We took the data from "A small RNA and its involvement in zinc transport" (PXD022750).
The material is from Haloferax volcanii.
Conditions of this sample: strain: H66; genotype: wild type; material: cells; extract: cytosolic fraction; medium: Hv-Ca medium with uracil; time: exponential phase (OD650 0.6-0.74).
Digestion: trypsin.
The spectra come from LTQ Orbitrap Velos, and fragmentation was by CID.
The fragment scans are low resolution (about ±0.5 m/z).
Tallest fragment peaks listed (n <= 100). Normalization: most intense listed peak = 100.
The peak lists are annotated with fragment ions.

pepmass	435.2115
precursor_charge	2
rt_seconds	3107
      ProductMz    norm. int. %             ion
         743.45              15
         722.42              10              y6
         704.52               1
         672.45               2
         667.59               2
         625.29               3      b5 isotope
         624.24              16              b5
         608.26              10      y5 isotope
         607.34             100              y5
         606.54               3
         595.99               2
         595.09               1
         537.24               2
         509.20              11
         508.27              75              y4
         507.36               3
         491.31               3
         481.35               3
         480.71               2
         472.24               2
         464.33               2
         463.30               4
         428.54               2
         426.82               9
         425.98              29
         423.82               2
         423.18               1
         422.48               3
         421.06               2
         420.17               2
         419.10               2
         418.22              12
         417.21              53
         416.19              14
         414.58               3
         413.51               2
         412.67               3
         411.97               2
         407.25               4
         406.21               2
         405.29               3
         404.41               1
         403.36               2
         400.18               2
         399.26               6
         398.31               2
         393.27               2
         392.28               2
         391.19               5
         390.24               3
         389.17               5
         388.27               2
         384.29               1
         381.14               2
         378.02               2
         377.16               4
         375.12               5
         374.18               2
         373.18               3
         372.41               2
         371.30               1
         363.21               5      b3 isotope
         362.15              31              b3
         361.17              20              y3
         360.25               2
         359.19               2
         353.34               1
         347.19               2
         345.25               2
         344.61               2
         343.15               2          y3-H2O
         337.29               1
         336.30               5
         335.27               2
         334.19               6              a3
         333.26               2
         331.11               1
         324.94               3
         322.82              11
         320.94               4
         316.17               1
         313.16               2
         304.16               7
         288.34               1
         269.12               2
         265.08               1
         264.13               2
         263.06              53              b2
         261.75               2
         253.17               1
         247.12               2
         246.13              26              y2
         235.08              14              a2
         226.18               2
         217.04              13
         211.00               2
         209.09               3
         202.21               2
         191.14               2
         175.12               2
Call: FDVFDAR, 99%
Mods: none
Monoisotopic mass: 868.4079 Da
Precursor mass error: +0.6 ppm
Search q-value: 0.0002
Precursor neutral mass: 868.408 Da
Order not fixed by the main ion series: A6-R7